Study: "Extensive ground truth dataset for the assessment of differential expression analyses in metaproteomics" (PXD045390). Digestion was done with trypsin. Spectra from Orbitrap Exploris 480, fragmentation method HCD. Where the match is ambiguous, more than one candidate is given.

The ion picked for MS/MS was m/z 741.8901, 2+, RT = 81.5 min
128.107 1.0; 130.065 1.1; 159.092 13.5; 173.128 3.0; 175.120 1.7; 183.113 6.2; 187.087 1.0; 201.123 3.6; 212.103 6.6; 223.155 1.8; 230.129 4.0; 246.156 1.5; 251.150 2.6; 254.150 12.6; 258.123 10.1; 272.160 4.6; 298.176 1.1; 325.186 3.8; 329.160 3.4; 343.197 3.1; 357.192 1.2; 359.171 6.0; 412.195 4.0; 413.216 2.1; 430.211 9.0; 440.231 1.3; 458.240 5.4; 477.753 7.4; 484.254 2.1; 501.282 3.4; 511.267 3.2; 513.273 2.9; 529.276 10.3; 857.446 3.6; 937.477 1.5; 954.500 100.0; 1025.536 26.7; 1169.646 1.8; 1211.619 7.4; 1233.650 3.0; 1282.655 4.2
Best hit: VTAWAPNPSEAIAR
Reliability: near certain
Next best: none found
Mods: none
Formula: C66H103N19O20
Calculated monoisotopic mass: 1481.7627 Da
Error: +2.0 ppm
Share of listed intensity explained: 90%
Cleavages seen: 7 of 13
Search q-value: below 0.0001
Measured neutral mass: 1481.766 Da
Peak annotations: 175.120 = y1, 246.156 = y2, 857.446 = y8, 954.500 = y9, 477.753 = y9++, 1025.536 = y10, 513.273 = y10++, 1211.619 = y11, 1282.655 = y12, 201.123 = b2, 272.160 = b3, 458.240 = b4, 529.276 = b5, 937.477 = y9-NH3, 183.113 = b2-H2O, 254.150 = b3-H2O, 440.231 = b4-H2O, 511.267 = b5-H2O, 173.128 = a2, 501.282 = a5, 212.103 = int. PN, 230.129 = int. AW-CO, 258.123 = int. AW, 329.160 = int. AWA, 359.171 = int. TAW, 430.211 = int. TAWA, 159.092 = imm W